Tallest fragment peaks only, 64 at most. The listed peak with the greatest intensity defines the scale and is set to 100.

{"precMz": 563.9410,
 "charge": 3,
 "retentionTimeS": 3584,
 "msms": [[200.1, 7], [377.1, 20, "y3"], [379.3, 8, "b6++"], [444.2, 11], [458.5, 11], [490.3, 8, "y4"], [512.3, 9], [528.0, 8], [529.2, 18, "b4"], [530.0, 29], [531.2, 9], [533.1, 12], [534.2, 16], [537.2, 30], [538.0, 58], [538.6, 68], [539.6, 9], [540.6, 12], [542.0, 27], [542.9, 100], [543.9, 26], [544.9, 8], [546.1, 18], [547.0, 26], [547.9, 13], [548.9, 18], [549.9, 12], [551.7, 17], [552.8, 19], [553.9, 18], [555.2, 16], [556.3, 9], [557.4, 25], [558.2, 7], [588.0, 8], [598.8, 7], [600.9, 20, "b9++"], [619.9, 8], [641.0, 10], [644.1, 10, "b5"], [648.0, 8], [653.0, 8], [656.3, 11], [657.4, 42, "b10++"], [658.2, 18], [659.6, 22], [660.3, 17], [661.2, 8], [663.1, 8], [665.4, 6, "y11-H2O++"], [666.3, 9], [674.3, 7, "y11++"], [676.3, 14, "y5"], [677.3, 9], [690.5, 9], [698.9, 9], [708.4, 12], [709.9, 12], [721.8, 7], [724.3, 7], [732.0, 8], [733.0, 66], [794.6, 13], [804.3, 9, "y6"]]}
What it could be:
1) [Carbamidomethyl]-READDLEQWITEK (confidence 70%)

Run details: Digestion was done with trypsin. These are CID spectra. Fragment tolerance: 0.5 m/z.